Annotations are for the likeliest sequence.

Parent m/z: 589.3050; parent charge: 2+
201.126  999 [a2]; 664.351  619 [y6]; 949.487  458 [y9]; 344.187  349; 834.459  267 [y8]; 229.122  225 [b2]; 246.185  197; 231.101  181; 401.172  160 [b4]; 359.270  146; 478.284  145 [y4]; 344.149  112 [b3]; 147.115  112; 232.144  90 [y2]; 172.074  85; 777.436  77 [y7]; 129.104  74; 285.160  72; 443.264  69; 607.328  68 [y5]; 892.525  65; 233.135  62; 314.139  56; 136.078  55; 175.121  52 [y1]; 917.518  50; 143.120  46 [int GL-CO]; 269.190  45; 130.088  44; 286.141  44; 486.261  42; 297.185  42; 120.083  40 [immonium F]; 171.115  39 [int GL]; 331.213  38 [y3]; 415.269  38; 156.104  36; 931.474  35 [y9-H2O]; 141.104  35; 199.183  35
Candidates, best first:
* DIDGLGEFVGR | 99%
Modified residues: none
Molecular formula: C51H80N14O18
Mass error: +15.2 ppm
Cleavages seen: 9 of 10
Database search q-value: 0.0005
From protein: Aspartate--tRNA ligase (aspS, A0AAW8RAH5)
Position in protein: 339-349
Neutral mass: 1176.595 Da
Residues whose order the peaks leave open: D1-I2

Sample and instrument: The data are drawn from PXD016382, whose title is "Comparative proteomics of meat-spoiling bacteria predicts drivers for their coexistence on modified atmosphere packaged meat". Sample conditions: material: bacterial cells; medium: meat simulation medium; time: exponential growth phase. Digestion was done with trypsin. Fragmentation by HCD; spectra measured on Q Exactive HF-X.